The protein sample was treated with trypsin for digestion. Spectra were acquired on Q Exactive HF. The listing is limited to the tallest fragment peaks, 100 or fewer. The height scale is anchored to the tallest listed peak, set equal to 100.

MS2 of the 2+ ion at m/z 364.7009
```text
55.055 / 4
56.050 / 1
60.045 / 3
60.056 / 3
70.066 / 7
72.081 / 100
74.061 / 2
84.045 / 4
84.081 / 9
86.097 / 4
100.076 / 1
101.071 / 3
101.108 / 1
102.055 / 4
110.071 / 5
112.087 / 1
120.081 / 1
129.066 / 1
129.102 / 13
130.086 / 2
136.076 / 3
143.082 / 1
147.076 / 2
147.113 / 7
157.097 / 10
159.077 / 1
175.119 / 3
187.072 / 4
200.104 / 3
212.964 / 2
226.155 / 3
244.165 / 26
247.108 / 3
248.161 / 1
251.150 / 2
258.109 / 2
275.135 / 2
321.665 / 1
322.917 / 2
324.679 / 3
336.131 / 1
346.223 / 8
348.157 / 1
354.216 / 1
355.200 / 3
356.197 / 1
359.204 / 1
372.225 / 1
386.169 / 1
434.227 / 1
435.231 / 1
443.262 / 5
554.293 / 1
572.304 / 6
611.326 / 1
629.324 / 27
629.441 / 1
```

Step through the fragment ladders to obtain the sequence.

The precursor's neutral mass is 727.387 Da, given m/z 364.7009 and charge 2+.

Start at 19.018 (water plus a proton) and follow the y series from the C-terminus:
y1 147.113: +128.095 = K
y2 244.165: +97.052 = P
y3 372.225: +128.060 = Q
y4 443.262: +71.037 = A
y5 572.304: +129.042 = E
y6 629.324: +57.020 = G
Delta mass, final y ion to intact peptide (MH+): 99.07 = V

We match the spectrum to VGEAQPK, calculated mass 727.386 Da.

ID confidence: 99%
Peaks accounted for:
70.066: immonium P
72.081: immonium V
84.045: immonium E-H2O
84.081: immonium K-NH3
101.071: immonium Q
101.108: immonium K
102.055: immonium E
129.102: a2
130.086: y1-NH3
147.113: y1
157.097: b2
159.077: int. GE-CO
187.072: int. GE
200.104: int. AQ
226.155: y2-H2O
244.165: y2
258.109: int. GEA
354.216: y3-H2O
355.200: y3-NH3
372.225: y3
386.169: int. GEAQ
443.262: y4
554.293: y5-H2O
572.304: y5
629.324: y6